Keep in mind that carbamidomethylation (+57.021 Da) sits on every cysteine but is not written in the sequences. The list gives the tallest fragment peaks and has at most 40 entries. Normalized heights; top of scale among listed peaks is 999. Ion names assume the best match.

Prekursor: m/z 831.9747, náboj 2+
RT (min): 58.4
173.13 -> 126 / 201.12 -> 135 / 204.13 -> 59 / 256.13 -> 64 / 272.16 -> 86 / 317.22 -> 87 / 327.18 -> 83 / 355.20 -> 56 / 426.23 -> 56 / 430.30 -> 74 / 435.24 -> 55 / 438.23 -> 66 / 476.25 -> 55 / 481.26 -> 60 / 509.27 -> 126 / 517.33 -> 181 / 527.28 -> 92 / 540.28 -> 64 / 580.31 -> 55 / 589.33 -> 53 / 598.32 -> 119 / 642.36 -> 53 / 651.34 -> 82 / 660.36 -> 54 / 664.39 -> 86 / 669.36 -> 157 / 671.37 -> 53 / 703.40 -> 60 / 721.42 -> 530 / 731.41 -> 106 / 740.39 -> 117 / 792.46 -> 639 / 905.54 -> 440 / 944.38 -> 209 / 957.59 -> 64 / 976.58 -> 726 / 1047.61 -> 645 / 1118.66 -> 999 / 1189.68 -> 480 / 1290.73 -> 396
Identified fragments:
ion	m/z
a2	173.13
b2	201.12
y2	204.13
b3	272.16
y3	317.22
b4-H2O	355.20
y4	430.30
y5	517.33
b6-H2O	527.28
b7-H2O	598.32
y6	664.39
b8-H2O	669.36
y7	721.42
b9-H2O	740.39
y8	792.46
y9	905.54
y10	976.58
y11	1047.61
y12	1118.66
y13	1189.68
y14	1290.73
Putative peptide: TVATTAAAAIAGFSLLGK (confident)
PTMs: none; Molecular formula: C75H127N19O23; Calculated monoisotopic mass: 1661.9352 Da; Precursor mass error: -0.2 ppm; Backbone bonds with an ion: 15 of 17; Precursor neutral mass: 1661.935 Da; Residues whose order the peaks leave open: T1-V2, G17-K18

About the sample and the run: Taxon: Polytomella sp. SAG 198.80. Cleavage enzyme: trypsin. Mass spectrometer: Q Exactive HF.